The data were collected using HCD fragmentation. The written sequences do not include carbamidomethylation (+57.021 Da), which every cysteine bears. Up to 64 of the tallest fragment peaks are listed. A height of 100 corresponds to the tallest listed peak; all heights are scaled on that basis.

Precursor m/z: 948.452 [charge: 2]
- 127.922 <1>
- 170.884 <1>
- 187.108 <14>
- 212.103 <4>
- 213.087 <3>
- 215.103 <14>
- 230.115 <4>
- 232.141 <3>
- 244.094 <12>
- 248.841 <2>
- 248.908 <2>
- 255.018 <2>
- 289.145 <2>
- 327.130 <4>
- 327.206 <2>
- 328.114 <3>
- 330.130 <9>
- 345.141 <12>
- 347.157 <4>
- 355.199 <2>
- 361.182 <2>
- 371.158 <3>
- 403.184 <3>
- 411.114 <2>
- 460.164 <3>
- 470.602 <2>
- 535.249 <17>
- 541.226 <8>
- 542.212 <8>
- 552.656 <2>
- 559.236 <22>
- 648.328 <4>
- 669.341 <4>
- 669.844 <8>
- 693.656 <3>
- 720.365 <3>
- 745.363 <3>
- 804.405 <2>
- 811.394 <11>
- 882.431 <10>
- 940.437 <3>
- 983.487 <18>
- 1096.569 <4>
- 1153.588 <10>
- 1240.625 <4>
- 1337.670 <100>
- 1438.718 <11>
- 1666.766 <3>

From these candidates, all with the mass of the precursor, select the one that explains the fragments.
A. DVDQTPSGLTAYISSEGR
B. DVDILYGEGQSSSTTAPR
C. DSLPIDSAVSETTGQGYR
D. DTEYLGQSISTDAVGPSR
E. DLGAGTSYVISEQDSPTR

A (DVDQTPSGLTAYISSEGR).

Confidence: almost certain, 99%
Fragment annotation: 187.108 a2 | 212.103 internal QT-H2O | 215.103 b2 | 230.115 internal QT | 232.141 y2 | 244.094 internal DQ | 327.130 internal DQT-H2O | 330.130 b3 | 345.141 internal DQT | 355.199 internal PSGL | 361.182 y3 | 535.249 y5 | 541.226 b5-H2O | 542.212 b5-NH3 | 559.236 b5 | 648.328 y6 | 669.341 y13^2 | 811.394 y7 | 882.431 y8 | 983.487 y9 | 1096.569 y10 | 1153.588 y11 | 1240.625 y12 | 1337.670 y13 | 1438.718 y14